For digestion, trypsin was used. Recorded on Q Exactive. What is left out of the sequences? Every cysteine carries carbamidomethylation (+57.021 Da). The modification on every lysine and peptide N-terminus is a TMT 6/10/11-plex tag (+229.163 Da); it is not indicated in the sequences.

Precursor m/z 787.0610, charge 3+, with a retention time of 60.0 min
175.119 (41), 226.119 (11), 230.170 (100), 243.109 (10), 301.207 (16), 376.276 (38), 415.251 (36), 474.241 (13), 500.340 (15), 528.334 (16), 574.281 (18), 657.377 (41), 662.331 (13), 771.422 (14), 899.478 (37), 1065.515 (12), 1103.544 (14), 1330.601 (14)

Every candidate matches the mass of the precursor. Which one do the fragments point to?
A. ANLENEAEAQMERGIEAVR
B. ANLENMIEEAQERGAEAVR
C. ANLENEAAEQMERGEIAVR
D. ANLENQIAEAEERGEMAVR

Option D, ANLENQIAEAEERGEMAVR. The b and y ion matches total 6 for A, 6 for B, 6 for C and 10 for D.

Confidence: 0.99
Peak assignments: y(1) 175.119 | tag ion 230.170 | int. NQ 243.109 | b(1) 301.207 | b(2) 415.251 | y(8)++ 474.241 | a(3) 500.340 | b(3) 528.334 | y(10)++ 574.281 | b(4) 657.377 | y(6) 662.331 | b(5) 771.422 | b(6) 899.478 | y(12)-NH3 1330.601